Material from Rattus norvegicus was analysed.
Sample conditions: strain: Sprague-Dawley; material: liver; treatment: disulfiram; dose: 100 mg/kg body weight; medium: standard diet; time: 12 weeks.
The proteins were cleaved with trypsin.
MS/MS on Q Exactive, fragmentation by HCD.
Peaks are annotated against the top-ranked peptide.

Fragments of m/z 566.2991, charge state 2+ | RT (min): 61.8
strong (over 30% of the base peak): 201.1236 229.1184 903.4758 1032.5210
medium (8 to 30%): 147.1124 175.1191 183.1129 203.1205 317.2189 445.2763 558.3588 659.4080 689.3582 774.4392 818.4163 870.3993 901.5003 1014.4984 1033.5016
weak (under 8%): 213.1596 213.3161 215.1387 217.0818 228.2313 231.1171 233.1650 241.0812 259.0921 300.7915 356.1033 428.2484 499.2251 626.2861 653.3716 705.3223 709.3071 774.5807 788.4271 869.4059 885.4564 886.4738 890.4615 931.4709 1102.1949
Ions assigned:
m/z 147.1124: y1+ +K
m/z 317.2189: y3+ +GL
m/z 445.2763: y4+ +Q
m/z 558.3588: y5+ +L
m/z 659.4080: y6+ +T
m/z 774.4392: y7+ +D
m/z 903.4758: y8+ +E
m/z 1032.5210: y9+ +E
m/z 229.1184: b2+ +VE
m/z 428.2484: y4-NH3+
m/z 201.1236: a2+
m/z 215.1387: int TL
m/z 217.0818: int DT
m/z 241.0812: int EE-H2O
m/z 259.0921: int EE
Candidate: VEEDTLQGLK, probability 0.99
Molecular formula: C48H82N12O19
Theoretical neutral mass: 1130.5819 Da
Precursor mass error: +1.5 ppm
Bond coverage: 8 of 9
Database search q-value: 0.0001
Protein match: Very long-chain specific acyl-CoA dehydrogenase, mitochondrial (Acadvl, P45953)
Taxon: Rattus norvegicus
Observed mass: 1130.584 Da
Residues whose order the peaks leave open: G8-L9